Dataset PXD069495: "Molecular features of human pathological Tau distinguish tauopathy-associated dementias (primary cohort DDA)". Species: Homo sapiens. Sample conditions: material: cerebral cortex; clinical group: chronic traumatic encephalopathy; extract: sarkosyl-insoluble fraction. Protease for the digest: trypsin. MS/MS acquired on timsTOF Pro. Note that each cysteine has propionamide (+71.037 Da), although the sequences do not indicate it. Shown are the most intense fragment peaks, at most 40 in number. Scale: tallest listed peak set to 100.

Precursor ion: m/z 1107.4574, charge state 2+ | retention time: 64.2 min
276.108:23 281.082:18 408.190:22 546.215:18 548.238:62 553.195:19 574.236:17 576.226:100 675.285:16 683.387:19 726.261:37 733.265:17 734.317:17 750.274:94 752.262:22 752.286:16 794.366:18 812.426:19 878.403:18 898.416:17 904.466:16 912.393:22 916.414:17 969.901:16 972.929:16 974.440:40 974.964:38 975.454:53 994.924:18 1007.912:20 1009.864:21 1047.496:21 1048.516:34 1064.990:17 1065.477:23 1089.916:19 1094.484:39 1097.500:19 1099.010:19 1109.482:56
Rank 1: M(+15.99)QNWCPSWSEDETLCAR
Assignment confidence: 0.90
Modifications: oxidation on M1
Chemical formula: C92H136N26O32S3
Precursor mass error: +1.2 ppm
Explained intensity: 23%
Backbone bonds with an ion: 4 of 16
Protein: Eukaryotic translation initiation factor 2A (EIF2A, Q9BY44)
Position in protein: 128-144
Protein's organism: Homo sapiens
Measured neutral mass: 2212.900 Da
Residues the ladder does not order: M1-W4, P6-W8, S9-E10, D11-R17
Ion assignments: 878.403 y7; 1094.484 y9; 576.226 b4; 750.274 b5